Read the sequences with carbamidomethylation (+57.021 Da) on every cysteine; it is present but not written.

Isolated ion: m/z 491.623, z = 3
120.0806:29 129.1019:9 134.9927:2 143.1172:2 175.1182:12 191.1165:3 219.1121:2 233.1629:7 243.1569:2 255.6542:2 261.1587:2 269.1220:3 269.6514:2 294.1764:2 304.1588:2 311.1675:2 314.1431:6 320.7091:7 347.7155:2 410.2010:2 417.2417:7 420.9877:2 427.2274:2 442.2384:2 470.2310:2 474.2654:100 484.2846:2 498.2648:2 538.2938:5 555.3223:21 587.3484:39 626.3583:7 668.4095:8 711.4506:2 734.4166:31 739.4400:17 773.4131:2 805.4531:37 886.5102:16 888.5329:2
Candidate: LKAGNALAFLGLER
Chance of being right: 0.99
Calculated mass: 1471.8511 Da | Matched intensity: 87% | Protein: 2-amino-3-carboxymuconate-6-semialdehyde decarboxylase (ACMSD, Q8TDX5) | Protein's organism: Homo sapiens
Fragment ions:
Imm-F: 120.0806
y1: 175.1182
internal AF-CO: 191.1165
internal AF: 219.1121
internal FL-CO: 233.1629
internal FL: 261.1587
b6-NH3 2+: 269.6514
y5 2+: 294.1764
y2: 304.1588
internal AGNA: 314.1431
y3: 417.2417
y4: 474.2654
b5: 484.2846
b6-NH3: 538.2938
b6: 555.3223
y5: 587.3484
b7: 668.4095
a8: 711.4506
y6: 734.4166
b8: 739.4400
y7: 805.4531
b9: 886.5102

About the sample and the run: The sample comes from Homo sapiens. Cleaved with trypsin. Fragmentation = HCD.